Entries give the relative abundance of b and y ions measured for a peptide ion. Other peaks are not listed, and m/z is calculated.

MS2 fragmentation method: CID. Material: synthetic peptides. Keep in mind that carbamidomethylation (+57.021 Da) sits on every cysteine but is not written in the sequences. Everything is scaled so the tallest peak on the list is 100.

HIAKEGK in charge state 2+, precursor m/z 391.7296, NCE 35
(147.113,2)(y1) (204.134,42)(y2) (251.150,68)(b2)
(322.187,4)(b3) (323.200,4)(y6++) (333.177,3)(y3)
(450.282,5)(b4) (461.272,4)(y4) (532.309,100)(y5)
(579.325,35)(b5) (636.346,6)(b6) (645.393,33)(y6)

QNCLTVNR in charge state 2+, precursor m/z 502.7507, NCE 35
(175.119,21)(y1) (243.109,10)(b2) (245.143,3)(y4++)
(289.162,52)(y2) (301.685,1)(y5++) (381.700,11)(y6++)
(388.230,55)(y3) (403.139,42)(b3) (438.721,7)(y7++)
(489.278,100)(y4) (516.224,6)(b4) (602.362,29)(y5)
(617.271,2)(b5) (716.340,2)(b6) (762.393,26)(y6)
(830.383,26)(b7) (876.436,2)(y7)

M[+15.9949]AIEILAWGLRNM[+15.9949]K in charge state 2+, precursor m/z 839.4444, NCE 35
(294.148,7)(y2) (332.164,22)(b3) (408.191,14)(y3)
(461.206,23)(b4) (496.261,7)(y8++) (564.292,39)(y4)
(574.291,21)(b5) (609.345,21)(y10++) (635.852,20)(b11++)
(673.866,21)(y11++) (677.376,29)(y5) (687.375,22)(b6)
(692.874,40)(b12++) (730.408,31)(y12++) (734.398,100)(y6)
(758.412,52)(b7) (766.392,60)(b13++) (920.477,77)(y7)
(944.491,25)(b8) (991.514,65)(y8) (1001.512,8)(b9)
(1104.598,56)(y9) (1114.597,9)(b10) (1217.682,38)(y10)
(1270.698,30)(b11) (1346.725,34)(y11) (1384.741,15)(b12)
(1459.809,4)(y12) (1530.846,8)(y13) (1531.776,13)(b13)

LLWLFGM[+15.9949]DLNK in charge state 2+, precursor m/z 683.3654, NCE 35
(227.175,7)(b2) (261.156,8)(y2) (318.655,1)(y5++)
(347.165,1)(y6++) (374.240,4)(y3) (413.255,34)(b3)
(420.700,1)(y7++) (477.242,1)(y8++) (489.267,10)(y4)
(526.339,30)(b4) (570.281,100)(y9++) (626.823,4)(y10++)
(636.302,8)(y5) (673.407,37)(b5) (693.324,61)(y6)
(730.429,5)(b6) (840.392,91)(y7) (877.464,8)(b7)
(953.476,39)(y8) (992.491,6)(b8) (1105.575,15)(b9)
(1139.555,33)(y9) (1219.618,10)(b10) (1252.639,1)(y10)

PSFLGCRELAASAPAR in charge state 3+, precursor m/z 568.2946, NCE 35
(172.108,1)(y3++) (175.119,1)(y1) (185.092,5)(b2)
(207.627,1)(y4++) (246.156,1)(y2) (251.143,1)(y5++)
(322.180,1)(y7++) (332.160,7)(b3) (343.209,11)(y3)
(378.722,1)(y8++) (409.703,1)(b7++) (414.246,7)(y4)
(443.243,1)(y9++) (445.245,7)(b4) (474.224,12)(b8++)
(501.278,28)(y5) (502.266,6)(b5) (521.294,4)(y10++)
(530.766,16)(b9++) (566.284,1)(b10++) (572.315,8)(y6)
(601.309,17)(y11++) (601.803,17)(b11++) (629.820,37)(y12++)
(643.352,18)(y7) (645.319,8)(b12++) (662.297,1)(b6)
(680.838,5)(b13++) (686.362,33)(y13++) (729.364,4)(b14++)
(756.436,3)(y8) (759.896,100)(y14++) (764.882,1)(b15++)
(803.412,42)(y15++) (818.398,1)(b7) (885.479,1)(y9)
(947.440,2)(b8) (1041.580,1)(y10) (1060.524,2)(b9)
(1131.562,1)(b10) (1202.599,1)(b11) (1360.668,1)(b13)

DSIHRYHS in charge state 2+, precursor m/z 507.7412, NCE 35
(203.066,13)(b2) (227.108,7)(b4++) (243.109,6)(y2)
(305.159,2)(b5++) (316.150,8)(b3) (350.170,21)(y5++)
(386.690,5)(b6++) (406.712,22)(y6++) (453.209,20)(b4)
(455.220,100)(b7++) (562.273,12)(y4) (609.310,12)(b5)
(699.332,23)(y5) (772.374,12)(b6) (812.416,9)(y6)
(899.448,2)(y7) (909.433,11)(b7)